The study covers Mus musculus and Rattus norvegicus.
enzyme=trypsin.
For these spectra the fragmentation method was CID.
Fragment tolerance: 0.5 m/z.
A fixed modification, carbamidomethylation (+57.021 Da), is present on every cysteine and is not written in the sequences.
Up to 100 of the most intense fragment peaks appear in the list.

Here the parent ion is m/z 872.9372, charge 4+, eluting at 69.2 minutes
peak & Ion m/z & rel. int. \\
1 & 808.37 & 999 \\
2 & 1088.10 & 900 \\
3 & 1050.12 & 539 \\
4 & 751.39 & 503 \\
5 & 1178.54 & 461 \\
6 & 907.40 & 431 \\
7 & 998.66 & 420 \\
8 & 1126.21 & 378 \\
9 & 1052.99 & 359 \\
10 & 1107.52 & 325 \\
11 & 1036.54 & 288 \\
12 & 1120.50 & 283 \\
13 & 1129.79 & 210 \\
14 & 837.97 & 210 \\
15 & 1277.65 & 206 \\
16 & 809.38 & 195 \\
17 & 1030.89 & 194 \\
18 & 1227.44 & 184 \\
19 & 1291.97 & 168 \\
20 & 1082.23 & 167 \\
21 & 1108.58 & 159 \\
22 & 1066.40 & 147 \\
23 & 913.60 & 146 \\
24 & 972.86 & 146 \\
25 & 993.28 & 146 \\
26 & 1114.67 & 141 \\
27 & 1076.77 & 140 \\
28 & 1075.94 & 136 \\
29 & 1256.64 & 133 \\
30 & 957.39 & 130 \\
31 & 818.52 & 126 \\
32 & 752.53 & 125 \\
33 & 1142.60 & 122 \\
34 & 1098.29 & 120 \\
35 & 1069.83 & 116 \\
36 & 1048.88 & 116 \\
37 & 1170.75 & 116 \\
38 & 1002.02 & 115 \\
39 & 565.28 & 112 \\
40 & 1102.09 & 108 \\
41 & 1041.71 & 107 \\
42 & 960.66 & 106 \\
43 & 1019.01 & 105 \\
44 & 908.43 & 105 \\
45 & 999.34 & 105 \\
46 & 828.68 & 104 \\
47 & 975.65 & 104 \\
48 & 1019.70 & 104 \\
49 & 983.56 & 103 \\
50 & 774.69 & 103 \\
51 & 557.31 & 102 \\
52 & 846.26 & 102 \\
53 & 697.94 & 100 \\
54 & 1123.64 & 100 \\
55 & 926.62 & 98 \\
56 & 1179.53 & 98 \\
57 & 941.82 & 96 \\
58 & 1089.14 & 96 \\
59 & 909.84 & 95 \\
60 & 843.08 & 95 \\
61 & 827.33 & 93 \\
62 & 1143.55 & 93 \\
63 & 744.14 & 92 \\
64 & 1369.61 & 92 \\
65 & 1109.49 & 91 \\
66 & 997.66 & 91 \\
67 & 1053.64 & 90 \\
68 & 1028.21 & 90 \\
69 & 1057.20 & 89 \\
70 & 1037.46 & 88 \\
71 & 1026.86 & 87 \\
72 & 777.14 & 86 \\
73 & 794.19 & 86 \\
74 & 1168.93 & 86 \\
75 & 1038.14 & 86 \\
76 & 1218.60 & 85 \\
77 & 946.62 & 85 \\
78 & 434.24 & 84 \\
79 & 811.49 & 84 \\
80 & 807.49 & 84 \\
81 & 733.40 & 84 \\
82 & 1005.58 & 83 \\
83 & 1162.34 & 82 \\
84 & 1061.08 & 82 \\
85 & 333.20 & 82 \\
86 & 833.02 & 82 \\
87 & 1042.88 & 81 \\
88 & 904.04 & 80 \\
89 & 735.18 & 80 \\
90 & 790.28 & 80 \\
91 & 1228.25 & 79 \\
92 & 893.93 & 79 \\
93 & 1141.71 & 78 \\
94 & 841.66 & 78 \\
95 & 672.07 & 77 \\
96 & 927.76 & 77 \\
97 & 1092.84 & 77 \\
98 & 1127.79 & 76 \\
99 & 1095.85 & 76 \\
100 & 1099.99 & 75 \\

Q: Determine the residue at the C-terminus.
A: That is lysine (K).

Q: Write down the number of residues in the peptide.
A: 33 amino acid residues.

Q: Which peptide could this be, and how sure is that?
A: INNGSSQADGTLKPVDEKEEVVAAEVGWMTSVK - 99%

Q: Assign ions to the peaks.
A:
333.20 → y3+
434.24 → y4+
565.28 → y5+
751.39 → y6+
808.37 → y7+
907.40 → y8+
1036.54 → y9+
1107.52 → y10+
1178.54 → y11+
1277.65 → y12+
946.62 → y17++
1053.64 → y19++
1102.09 → y20++
1050.12 → y30+++
1088.10 → y31+++
1126.21 → y32+++
1057.20 → b20++
1369.61 → b27++
752.53 → y6+ isotope
809.38 → y7+ isotope
908.43 → y8+ isotope
1037.46 → y9+ isotope
1108.58 → y10+ isotope
1179.53 → y11+ isotope

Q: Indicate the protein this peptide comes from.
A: Calcium-activated potassium channel subunit alpha-1 (Kcnma1, Q08460, Mus musculus), residues 131 to 163; it is shared, with other genes numbering 1.

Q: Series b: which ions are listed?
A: b20 and b27.

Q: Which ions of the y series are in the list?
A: y3, y4, y5, y6, y7, y8, y9, y10, y11, y12, y17, y19, y20, y30, y31 and y32.